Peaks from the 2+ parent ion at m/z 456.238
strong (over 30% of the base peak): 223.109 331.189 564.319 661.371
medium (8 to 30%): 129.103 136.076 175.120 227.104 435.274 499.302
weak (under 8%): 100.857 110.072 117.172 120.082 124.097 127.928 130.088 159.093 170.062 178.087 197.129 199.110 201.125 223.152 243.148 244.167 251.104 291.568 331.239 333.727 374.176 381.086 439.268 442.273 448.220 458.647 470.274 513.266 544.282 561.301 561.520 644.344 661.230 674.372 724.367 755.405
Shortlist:
* SYPEFLR [98%]
PTMs: none
Molecular formula: C43H62N10O12
Share of listed intensity explained: 76%
Backbone bonds with an ion: 4 of 6
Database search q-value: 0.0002
Protein match: Chemotaxis receptor methyltransferase CheR, N-terminal (DEACI_4018, A0A8S0Y4S7)
Organism: Acididesulfobacillus acetoxydans
Peaks accounted for:
120.082 → F immonium
136.076 → Y immonium
175.120 → y1
199.110 → internal PE-CO
223.109 → a2
227.104 → internal PE
251.104 → b2
331.189 → y5^2+
374.176 → internal PEF
435.274 → y3
564.319 → y4
644.344 → y5-NH3
661.371 → y5

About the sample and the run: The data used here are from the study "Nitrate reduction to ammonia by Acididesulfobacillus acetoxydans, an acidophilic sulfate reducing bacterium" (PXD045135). This sample is of Acididesulfobacillus acetoxydans origin. Conditions of this sample: strain: DSM 29876; material: cells; medium: anoxic basal medium with glycerol and yeast extract; time: mid-exponential phase; treatment: nitrate as electron acceptor (20 mM nitrate). Proteins were proteolysed with trypsin. For these measurements the instrument was Orbitrap Exploris 480 and fragmentation was done by HCD.